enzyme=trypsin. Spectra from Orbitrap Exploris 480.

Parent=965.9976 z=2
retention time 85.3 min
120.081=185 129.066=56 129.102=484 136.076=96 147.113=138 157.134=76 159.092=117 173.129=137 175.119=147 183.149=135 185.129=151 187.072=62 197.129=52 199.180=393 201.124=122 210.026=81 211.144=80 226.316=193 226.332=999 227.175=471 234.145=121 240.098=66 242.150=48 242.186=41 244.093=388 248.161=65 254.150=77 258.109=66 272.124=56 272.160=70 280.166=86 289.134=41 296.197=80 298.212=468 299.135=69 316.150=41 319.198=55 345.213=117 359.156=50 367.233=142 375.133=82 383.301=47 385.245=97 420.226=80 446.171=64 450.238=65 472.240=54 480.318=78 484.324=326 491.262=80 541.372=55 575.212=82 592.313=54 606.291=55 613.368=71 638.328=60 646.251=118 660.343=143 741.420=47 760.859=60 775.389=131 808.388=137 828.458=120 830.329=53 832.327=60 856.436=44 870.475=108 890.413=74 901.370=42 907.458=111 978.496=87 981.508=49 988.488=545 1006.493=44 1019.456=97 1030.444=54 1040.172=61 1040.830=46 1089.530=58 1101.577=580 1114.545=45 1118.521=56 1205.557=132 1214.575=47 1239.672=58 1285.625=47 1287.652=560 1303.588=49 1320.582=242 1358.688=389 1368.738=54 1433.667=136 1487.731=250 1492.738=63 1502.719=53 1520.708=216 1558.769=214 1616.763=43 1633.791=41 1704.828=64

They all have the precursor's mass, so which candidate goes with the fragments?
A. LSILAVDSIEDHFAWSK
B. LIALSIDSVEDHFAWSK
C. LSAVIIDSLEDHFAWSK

Final answer: B, LIALSIDSVEDHFAWSK. A count of matched b and y ions gives 10 for A, 18 for B and 10 for C.

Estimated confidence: 99%
Matched peaks:
| m/z | ion |
|---|---|
| 129.102 | y1-H2O |
| 227.175 | b2 |
| 298.212 | b3 |
| 199.180 | a2 |
| 1320.582 | y11 |
| 1520.708 | y13 |
| 120.081 | immonium F |
| 147.113 | y1 |
| 808.388 | y14-H2O 2+ |
| 1433.667 | y12 |
| 1205.557 | y10 |
| 775.389 | y6 |
| 234.145 | y2 |
| 159.092 | immonium W |
| 1019.456 | y8 |
| 385.245 | int. IALS |
| 420.226 | y3 |
| 491.262 | y4 |
| 480.318 | b5-H2O |
| 254.150 | int. ALS-H2O |
| 890.413 | y7 |
| 272.160 | int. ALS |
| 1704.828 | y15 |
| 638.328 | y5 |
| 760.859 | y13 2+ |
| 1118.521 | y9 |
| 1616.763 | y14-NH3 |
| 316.150 | int. SID |
| 1633.791 | y14 |
Further peaks fit a co-eluting peptide: DAGMAEAWLC(cam)SQEPLVR (2+, m/z 966.95): y1 175.119, b2 187.072, b3 244.093, b4 375.133, b5 446.171, y4 484.324, b6 575.212, y5 613.368, b7 646.251, y6 741.420, y7 828.458, b8 832.327, y8 988.488, y9 1101.577, y10 1287.652, y11 1358.688, y12 1487.731, y13 1558.769